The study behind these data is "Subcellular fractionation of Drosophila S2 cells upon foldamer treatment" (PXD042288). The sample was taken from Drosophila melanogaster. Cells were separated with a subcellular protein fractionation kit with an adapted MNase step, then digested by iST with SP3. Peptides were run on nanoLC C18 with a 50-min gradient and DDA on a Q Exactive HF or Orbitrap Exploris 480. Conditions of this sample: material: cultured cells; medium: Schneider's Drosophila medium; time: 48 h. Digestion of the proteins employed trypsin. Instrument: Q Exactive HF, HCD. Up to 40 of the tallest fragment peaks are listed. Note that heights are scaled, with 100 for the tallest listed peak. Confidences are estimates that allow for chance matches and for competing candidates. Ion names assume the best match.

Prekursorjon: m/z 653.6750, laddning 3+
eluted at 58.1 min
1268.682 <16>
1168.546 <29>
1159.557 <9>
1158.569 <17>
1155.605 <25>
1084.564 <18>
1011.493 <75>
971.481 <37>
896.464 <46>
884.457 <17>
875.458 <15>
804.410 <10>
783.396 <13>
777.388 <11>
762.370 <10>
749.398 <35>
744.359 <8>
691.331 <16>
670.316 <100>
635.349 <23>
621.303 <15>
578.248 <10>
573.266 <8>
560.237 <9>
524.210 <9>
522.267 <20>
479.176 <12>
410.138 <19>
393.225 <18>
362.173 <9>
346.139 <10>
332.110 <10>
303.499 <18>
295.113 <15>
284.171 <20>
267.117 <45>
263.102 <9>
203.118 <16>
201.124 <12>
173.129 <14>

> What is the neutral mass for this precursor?
1958.003 Da = 3 × (m/z − 1.00728).

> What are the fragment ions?
284.171 y2 +HK, 573.266 y5 +SSD, 670.316 y6 +P, 783.396 y7 +L, 884.457 y8 +T, 971.481 y9 +S, 1084.564 y10 +L, 1155.605 y11 +A, 1268.682 y12 +I, 201.124 b2 +IS, 691.331 b6, 804.410 b7 +I, 875.458 b8 +A, 749.398 y14-NH3++, 173.129 a2, 263.102 internal DF, 332.110 internal SED, 362.173 internal DFV, 479.176 internal SEDF, 524.210 internal PSSDH

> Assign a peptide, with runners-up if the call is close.
1) ISEDFVIALSTLPSSDHK (prob. 99%)

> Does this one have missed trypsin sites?
No site was missed.

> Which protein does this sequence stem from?
Trans-1,2-dihydrobenzene-1,2-diol dehydrogenase (Dmel\CG3609, Q9VQB4), residues 15 to 32.

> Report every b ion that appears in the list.
b2, b6, b7 and b8.